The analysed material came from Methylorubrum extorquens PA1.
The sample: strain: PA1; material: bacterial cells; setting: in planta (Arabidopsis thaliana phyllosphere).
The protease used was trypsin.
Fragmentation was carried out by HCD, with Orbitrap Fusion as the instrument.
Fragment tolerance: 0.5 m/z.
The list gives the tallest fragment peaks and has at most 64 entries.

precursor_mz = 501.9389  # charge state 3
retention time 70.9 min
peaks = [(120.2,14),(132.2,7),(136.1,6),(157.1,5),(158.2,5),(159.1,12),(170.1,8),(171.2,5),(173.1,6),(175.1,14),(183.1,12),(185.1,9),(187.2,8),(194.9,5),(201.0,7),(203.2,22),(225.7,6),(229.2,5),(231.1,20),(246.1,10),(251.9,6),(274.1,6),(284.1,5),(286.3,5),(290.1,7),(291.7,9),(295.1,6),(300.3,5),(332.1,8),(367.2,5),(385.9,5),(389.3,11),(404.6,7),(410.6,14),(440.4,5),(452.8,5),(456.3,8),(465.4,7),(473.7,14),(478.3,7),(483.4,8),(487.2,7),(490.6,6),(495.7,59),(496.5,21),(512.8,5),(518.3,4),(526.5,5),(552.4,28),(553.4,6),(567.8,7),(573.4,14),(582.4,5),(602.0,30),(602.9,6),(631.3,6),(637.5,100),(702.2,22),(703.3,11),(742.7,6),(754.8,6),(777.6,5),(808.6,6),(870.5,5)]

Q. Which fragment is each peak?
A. y1+ = 175.1, y5+ = 573.4, y9++ = 473.7, y12++ = 602.0, b2+ = 203.2, y1-H2O+ = 157.1, y1-NH3+ = 158.2, y8-H2O+ = 870.5, b2-H2O+ = 185.1, y3+ or b4+ = 389.3, y14++ or y6+ = 702.2, p-H2O+++ = 495.7

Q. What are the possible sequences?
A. TTVSLGGSVEALVDR (secure)

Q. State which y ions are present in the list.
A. y1, y5, y9 and y12.